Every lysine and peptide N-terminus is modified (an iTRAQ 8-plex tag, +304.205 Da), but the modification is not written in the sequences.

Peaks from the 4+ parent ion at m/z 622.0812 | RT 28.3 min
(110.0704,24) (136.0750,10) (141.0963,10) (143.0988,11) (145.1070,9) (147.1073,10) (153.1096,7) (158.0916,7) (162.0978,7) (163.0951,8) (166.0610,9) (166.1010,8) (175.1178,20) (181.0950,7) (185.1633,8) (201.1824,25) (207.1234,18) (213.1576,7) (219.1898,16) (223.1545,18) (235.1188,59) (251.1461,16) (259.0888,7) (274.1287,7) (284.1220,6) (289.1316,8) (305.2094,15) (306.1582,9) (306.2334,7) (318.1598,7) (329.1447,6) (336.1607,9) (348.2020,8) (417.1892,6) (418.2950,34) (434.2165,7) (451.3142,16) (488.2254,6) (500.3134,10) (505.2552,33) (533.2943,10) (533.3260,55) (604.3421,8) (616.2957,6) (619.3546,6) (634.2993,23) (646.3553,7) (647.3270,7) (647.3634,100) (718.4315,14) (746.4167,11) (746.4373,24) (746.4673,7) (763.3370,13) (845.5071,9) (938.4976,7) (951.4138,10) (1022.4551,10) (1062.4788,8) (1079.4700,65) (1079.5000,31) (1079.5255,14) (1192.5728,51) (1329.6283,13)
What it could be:
1. LDNVVLTPHIGASTEEAQMR [secure, 99%]
PTMs: only the fixed ones; Formula: C99[13C]7H177N30[15N]O35S; Calculated mass: 2484.2949 Da; Mass error: +0.3 ppm; Precursor neutral mass: 2484.296 Da; Order not fixed by the main ion series: L6-P8, S13-T14
Matched peaks: 647.3634 b3; 1079.4700 y10; 235.1188 int PH; 533.3260 b2; 1192.5728 y11; 418.2950 b1; 505.2552 y4; 746.4373 b4; 110.0704 immonium H; 634.2993 y5; 175.1178 y1; 207.1234 int PH-CO; 305.2094 cleaved tag; 1329.6283 y12; 763.3370 y6; 951.4138 y8; 1022.4551 y9; 306.1582 y2; 845.5071 b5; 185.1633 int VL-CO; 348.2020 int PHI; 289.1316 y2-NH3; 434.2165 y3; 158.0916 y1-NH3; 213.1576 int VL; 616.2957 y5-H2O; 417.1892 y3-NH3; 488.2254 y4-NH3; 329.1447 int DNV

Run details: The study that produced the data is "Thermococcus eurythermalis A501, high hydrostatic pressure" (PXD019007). Sampled organism(s): Thermococcus eurythermalis. Experimental condition: strain: A501; material: cells; medium: Thermococcales rich medium; genome: CP008887-CP008888. The digesting enzyme was trypsin. Acquisition was done on TripleTOF 5600.